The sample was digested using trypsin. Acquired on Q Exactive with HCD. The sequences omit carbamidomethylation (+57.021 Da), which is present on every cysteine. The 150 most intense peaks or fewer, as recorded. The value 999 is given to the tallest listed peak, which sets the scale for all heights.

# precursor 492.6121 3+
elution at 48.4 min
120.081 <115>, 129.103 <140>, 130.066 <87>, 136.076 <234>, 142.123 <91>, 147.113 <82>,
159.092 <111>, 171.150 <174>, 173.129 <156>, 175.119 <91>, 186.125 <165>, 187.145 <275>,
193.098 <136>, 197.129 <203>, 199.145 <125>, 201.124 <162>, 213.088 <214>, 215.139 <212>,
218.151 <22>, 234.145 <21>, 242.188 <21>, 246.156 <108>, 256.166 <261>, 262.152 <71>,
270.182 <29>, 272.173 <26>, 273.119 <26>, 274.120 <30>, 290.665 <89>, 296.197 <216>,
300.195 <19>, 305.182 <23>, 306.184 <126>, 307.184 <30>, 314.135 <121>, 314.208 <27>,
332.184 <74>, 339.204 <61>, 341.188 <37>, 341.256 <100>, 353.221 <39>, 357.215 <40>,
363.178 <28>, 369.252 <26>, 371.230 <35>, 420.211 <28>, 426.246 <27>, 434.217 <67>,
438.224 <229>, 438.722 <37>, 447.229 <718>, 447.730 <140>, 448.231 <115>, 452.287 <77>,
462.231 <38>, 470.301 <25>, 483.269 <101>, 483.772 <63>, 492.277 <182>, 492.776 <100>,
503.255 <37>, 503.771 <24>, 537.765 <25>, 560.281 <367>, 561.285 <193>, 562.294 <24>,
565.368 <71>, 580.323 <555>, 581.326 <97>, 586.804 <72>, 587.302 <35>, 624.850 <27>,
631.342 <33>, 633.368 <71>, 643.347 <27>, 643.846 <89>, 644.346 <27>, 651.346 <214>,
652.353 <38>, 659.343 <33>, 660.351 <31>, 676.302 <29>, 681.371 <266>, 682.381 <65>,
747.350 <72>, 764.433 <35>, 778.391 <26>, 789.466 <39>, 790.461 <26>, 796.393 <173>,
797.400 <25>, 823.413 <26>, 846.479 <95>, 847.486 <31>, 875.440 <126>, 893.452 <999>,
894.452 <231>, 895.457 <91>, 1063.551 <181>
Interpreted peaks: 147.11 y(1) +K | 218.15 y(2) +A | 426.25 y(4) +HA | 483.27 y(5) +G | 580.32 y(6) +P | 290.67 y(6) 2+ | 681.37 y(7) +T | 341.19 y(7) 2+ | 796.39 y(8) +D | 893.45 y(9) +P | 447.23 y(9) 2+ | 503.77 y(10) 2+ +L | 1063.55 y(11) +G | 215.14 b(2) +IT | 314.21 b(3) +V | 470.30 b(5) +VG | 129.10 y(1)-H2O | 201.12 y(2)-NH3 | 332.18 y(7)-H2O 2+ | 778.39 y(8)-H2O | 875.44 y(9)-H2O | 438.22 y(9)-H2O 2+ | 197.13 b(2)-H2O | 296.20 b(3)-H2O | 452.29 b(5)-H2O | 565.37 b(6)-H2O | 187.15 a(2) | 171.15 VV-CO internal | 199.15 VV internal | 213.09 PD internal | 256.17 VVG internal | 270.18 VGL internal | 300.20 TVV internal | 314.14 PDT internal | 357.22 TVVG internal | 363.18 PGHA internal | 369.25 VVGL internal | 434.22 PGHAA internal | 438.72 y(9)-H2O 2+ 13C | 447.73 y(9) 2+ 13C | 448.23 y(9) 2+ 13C2 | 581.33 y(6) 13C | 682.38 y(7) 13C | 797.40 y(8) 13C | 894.45 y(9) 13C | 895.46 y(9) 13C2
Sequence: ITVVGLPDTPGHAAK
Estimated probability: 99%
PTMs: none
Formula: C66H110N18O20
Bonds covered: 12 of 14
Residues whose order the peaks leave open: I1-T2, H12-A13